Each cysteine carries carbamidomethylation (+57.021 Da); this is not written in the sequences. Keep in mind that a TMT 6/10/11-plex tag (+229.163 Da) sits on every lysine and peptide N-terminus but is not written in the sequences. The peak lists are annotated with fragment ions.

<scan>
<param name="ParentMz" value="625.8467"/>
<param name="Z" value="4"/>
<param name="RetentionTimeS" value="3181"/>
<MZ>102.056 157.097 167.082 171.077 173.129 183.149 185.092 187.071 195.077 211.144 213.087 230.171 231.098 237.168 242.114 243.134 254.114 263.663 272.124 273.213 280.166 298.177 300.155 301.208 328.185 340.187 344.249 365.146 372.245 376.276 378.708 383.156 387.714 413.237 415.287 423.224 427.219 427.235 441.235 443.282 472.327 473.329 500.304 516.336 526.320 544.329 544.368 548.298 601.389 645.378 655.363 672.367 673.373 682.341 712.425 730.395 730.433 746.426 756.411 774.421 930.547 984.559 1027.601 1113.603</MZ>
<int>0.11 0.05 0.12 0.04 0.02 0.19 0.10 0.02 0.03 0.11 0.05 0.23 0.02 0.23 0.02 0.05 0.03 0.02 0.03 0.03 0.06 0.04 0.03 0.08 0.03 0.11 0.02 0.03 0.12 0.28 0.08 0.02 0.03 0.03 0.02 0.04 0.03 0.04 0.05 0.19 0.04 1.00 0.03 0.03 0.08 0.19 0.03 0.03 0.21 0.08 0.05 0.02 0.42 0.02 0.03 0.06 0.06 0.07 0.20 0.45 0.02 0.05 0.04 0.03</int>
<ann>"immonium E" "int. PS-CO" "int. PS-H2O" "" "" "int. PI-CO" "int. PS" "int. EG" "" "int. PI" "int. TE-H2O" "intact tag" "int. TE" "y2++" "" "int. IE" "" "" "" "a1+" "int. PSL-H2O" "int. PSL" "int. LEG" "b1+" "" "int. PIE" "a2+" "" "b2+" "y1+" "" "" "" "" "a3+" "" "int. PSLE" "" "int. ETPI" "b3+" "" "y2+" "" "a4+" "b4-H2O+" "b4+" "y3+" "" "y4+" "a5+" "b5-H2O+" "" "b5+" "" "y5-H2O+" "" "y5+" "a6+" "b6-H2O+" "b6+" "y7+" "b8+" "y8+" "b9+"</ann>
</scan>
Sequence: AAATETPIETSTAPSLEGAPK - 99%
Mods: only the fixed ones; Elemental formula: C103[13C]8H184N24[15N]2O38; Calculated monoisotopic mass: 2499.3474 Da; Precursor error: +4.1 ppm; Organism: Mus musculus; Observed mass: 2499.358 Da; Residues whose order the peaks leave open: P7-I8, T10-A13, S15-L16

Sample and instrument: The sample was prepared from Mus musculus. Conditions of this sample: material: skeletal muscle. Proteolytic enzyme: trypsin. Instrument: Q Exactive HF.